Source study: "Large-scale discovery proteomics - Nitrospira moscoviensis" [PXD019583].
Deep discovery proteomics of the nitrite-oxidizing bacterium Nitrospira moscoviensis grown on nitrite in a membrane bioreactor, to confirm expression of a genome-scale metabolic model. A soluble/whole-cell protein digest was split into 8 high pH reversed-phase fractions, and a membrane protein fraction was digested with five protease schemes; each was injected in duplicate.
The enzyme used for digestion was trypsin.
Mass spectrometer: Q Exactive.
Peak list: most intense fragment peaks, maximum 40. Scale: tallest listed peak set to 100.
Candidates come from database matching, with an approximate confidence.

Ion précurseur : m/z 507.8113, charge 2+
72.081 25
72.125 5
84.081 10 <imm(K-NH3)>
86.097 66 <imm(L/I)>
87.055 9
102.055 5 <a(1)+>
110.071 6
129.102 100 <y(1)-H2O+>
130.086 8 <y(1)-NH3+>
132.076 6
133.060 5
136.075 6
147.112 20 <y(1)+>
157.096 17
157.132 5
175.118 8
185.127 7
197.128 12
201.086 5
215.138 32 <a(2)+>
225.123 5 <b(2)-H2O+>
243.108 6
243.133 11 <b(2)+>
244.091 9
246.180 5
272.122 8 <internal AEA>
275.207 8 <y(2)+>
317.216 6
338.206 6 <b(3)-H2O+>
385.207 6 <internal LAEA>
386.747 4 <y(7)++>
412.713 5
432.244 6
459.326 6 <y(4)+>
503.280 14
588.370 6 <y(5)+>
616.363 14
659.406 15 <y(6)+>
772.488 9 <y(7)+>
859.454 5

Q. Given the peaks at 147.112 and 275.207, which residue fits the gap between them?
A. Delta = 128.095; match: lysine (K) (residue mass 128.095).

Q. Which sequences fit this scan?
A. ELLAEALKK [secure, 99%]
Likely co-fragmented peptide: GVNQLADAVK, 2+, precursor 507.78. Ions: b(2)+ 157.096, y(2)+ 246.180, y(3)+ 317.216, y(4)+ 432.244, y(5)+ 503.280, y(6)+ 616.363